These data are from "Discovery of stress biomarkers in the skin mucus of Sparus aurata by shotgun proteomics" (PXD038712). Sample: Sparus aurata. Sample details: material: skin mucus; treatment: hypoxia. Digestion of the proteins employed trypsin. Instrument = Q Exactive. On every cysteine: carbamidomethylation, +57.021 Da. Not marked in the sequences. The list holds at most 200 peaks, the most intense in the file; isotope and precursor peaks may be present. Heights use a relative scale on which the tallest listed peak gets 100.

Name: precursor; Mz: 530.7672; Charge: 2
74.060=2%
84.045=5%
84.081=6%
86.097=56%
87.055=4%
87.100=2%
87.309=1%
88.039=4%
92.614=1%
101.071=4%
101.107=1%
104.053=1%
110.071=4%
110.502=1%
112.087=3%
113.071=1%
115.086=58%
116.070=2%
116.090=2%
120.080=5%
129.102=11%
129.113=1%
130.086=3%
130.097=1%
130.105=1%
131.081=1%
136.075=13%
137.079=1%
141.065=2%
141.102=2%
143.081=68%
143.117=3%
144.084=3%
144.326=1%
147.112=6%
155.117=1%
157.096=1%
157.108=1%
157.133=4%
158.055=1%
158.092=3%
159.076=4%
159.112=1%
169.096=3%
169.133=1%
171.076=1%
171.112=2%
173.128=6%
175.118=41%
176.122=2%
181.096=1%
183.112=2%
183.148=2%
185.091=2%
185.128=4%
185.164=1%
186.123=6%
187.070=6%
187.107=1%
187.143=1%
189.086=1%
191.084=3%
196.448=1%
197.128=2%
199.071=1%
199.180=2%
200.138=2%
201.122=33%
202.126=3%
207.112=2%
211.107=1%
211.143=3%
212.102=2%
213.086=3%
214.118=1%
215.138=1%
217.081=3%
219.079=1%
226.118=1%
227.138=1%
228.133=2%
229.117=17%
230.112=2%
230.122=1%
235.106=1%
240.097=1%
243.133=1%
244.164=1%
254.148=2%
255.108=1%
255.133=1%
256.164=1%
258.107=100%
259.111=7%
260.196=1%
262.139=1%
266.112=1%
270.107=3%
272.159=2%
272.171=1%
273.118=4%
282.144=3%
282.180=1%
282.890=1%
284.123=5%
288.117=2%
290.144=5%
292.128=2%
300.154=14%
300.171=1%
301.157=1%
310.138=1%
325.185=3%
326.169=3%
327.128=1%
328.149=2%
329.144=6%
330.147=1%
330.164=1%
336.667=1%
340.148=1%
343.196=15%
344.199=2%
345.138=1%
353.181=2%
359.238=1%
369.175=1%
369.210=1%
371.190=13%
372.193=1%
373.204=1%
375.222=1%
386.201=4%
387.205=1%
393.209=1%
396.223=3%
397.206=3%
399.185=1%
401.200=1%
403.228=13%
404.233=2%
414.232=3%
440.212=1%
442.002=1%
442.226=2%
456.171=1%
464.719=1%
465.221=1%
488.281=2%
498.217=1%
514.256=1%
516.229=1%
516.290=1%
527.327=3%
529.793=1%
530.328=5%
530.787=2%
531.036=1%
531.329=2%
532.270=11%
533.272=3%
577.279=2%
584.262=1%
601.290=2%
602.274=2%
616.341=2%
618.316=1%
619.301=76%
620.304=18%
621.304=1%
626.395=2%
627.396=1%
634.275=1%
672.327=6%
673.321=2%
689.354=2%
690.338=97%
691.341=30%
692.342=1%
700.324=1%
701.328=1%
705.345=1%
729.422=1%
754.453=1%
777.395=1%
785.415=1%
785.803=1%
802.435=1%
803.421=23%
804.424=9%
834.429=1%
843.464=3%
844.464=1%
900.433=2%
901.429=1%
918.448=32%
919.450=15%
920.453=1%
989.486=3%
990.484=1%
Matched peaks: [(84.05, "immonium E-18"), (86.10, "immonium L/I"), (87.10, "immonium L/I 13C"), (88.04, "immonium D"), (112.09, "immonium R-17"), (115.09, "a2"), (116.09, "a2 13C"), (129.11, "immonium R"), (131.08, "int(AS-28)"), (141.07, "int(AS-18)"), (143.08, "b2"), (144.08, "b2 13C"), (157.11, "y1-18"), (157.13, "int(LA-28)"), (158.09, "y1-17"), (159.08, "int(AS)"), (175.12, "y1"), (176.12, "y1 13C"), (185.13, "int(LA)"), (187.07, "int(AD)"), (189.09, "int(SE-28)"), (199.07, "int(SE-18)"), (201.12, "int(DL-28)"), (202.13, "int(DL-28) 13C"), (215.14, "int(EL-28)"), (217.08, "int(SE)"), (229.12, "int(DL)"), (230.11, "a3"), (230.12, "int(DL) 13C"), (240.10, "b3-18"), (243.13, "int(EL)"), (254.15, "int(LAS-18)"), (258.11, "b3"), (259.11, "b3 13C"), (270.11, "int(ASE-18)"), (272.16, "int(LAS)"), (273.12, "y2-17"), (288.12, "int(ASE)"), (290.14, "y2"), (300.15, "int(ADL)"), (301.16, "int(ADL) 13C"), (330.16, "int(SEL)"), (336.67, "y6-18^2"), (343.20, "a4"), (344.20, "a4 13C"), (353.18, "b4-18"), (371.19, "b4"), (372.19, "b4 13C"), (386.20, "y3-17"), (387.21, "y3-17 13C"), (393.21, "y7-18^2"), (401.20, "int(LASE)"), (403.23, "y3"), (404.23, "y3 13C"), (414.23, "a5"), (442.23, "b5"), (514.26, "y4-18"), (601.29, "y5-18"), (602.27, "y5-17"), (619.30, "y5"), (620.30, "y5 13C"), (621.30, "y5 13C2"), (672.33, "y6-18"), (690.34, "y6"), (691.34, "y6 13C"), (692.34, "y6 13C2"), (785.42, "y7-18"), (803.42, "y7"), (804.42, "y7 13C"), (900.43, "y8-18"), (901.43, "y8-18 13C"), (918.45, "y8"), (919.45, "y8 13C"), (920.45, "y8 13C2"), (989.49, "y9"), (990.48, "y9 13C")]
Peptide: AADLASELDR
Confidence in the match: 0.99
Other contenders: none close
Mods: none
Mass error: +0.2 ppm
Intensity explained: 78%
Bond coverage: 8 of 9
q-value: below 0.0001
Protein match: Envoplakin-like (LOC115575925, A0A671U1W8)
Residues: 198-207
Taxon: Sparus aurata